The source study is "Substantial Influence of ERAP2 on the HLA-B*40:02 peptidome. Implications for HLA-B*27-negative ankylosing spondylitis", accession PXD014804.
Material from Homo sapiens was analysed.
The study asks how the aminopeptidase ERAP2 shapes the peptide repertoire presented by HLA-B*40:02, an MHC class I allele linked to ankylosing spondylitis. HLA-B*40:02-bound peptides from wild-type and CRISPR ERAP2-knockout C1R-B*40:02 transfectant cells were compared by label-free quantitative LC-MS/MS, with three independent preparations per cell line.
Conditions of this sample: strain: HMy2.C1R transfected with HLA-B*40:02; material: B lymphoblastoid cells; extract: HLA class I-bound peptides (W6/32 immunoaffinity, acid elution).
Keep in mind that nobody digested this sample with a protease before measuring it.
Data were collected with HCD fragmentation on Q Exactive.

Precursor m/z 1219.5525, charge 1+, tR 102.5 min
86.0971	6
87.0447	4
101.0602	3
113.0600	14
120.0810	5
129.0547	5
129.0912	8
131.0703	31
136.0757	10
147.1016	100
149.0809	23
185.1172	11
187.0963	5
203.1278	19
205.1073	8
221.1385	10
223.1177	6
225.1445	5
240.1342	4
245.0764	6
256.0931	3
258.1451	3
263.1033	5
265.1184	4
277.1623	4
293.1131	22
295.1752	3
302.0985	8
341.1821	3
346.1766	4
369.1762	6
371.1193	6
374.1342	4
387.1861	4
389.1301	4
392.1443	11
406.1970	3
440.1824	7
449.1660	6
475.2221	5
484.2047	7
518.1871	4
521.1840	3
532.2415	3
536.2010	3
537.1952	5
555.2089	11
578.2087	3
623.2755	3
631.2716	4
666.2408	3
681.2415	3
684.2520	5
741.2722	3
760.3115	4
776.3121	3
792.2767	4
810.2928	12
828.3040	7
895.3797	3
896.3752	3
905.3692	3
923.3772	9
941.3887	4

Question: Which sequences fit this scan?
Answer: YEFDEGSIIF (0.99)

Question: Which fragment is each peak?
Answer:
mz,ion
293.11,b2
810.29,b7-H2O
555.21,b4
392.14,internal-EFD
136.08,imm(Y)
923.38,b8-H2O
302.10,internal-DEG
828.30,b7
440.18,b3
449.17,internal-FDEG
86.10,imm(L/I)
120.08,imm(F)
684.25,b5
941.39,b8
374.13,internal-EFD-H2O
265.12,a2
240.13,internal-GSI-H2O
389.13,internal-DEGS
387.19,internal-EGSI
666.24,b5-H2O
741.27,b6
258.15,internal-GSI
521.18,internal-EFDE